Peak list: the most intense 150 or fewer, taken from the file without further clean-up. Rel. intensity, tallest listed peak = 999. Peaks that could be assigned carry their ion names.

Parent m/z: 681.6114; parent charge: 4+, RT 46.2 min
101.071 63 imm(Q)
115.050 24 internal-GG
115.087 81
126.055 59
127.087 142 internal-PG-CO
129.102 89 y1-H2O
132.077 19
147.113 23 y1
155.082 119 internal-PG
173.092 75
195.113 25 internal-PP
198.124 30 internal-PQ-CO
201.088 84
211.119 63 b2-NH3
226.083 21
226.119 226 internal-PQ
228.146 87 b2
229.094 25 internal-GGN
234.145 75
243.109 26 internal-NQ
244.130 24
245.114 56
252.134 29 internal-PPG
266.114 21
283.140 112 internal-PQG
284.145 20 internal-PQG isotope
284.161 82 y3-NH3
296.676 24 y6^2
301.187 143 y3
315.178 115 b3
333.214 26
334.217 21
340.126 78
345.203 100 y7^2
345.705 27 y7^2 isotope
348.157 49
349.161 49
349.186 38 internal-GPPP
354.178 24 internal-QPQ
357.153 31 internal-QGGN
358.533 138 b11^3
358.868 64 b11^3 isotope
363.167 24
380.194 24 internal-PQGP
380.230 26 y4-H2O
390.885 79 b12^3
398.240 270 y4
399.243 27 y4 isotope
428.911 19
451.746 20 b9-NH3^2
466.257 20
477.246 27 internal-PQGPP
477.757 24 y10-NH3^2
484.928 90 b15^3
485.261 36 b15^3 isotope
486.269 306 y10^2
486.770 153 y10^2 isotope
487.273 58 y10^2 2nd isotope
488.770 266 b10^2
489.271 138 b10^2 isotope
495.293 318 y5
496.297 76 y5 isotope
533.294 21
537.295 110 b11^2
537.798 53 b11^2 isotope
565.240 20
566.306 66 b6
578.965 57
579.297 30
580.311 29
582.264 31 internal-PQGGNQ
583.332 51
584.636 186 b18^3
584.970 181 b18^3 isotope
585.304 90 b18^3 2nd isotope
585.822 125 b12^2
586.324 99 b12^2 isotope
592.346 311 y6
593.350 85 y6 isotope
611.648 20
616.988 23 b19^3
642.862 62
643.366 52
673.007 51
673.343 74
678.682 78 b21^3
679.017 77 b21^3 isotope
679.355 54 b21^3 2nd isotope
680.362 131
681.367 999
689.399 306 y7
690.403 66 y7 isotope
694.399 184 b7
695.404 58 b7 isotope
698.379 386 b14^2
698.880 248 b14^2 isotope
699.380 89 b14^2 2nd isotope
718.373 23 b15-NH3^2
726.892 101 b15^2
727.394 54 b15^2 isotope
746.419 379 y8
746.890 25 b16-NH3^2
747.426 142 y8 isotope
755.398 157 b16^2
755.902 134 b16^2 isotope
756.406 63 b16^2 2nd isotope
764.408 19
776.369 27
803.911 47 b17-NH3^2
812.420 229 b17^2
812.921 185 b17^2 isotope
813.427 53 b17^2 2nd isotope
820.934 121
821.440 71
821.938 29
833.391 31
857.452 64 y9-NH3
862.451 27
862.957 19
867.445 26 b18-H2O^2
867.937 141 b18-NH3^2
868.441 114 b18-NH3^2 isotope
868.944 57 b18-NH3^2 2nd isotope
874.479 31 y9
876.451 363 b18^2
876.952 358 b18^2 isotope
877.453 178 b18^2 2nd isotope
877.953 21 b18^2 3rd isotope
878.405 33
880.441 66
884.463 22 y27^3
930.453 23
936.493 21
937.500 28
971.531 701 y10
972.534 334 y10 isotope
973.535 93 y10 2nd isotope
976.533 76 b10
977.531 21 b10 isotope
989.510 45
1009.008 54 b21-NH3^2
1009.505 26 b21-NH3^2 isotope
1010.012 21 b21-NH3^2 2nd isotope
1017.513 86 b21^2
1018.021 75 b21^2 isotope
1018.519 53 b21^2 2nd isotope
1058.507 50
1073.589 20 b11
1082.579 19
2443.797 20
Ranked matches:
#1 ARSPPGKPQGPPPQGGNQPQGPPPPPGK picked at isotope +1 (90%)
Mods: none
Chemical formula: C120H188N38O35
Calculated mass: 2721.4099 Da
Intensity explained: 79%
Bond coverage: 21 of 27
Organism: Homo sapiens

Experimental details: Organism(s): Homo sapiens. Experimental condition: material: stimulated saliva; extract: LysC and trypsin digest; method: nano-LC C18 reversed phase, Q Exactive HF, top12 DDA HCD. The data were collected using HCD fragmentation.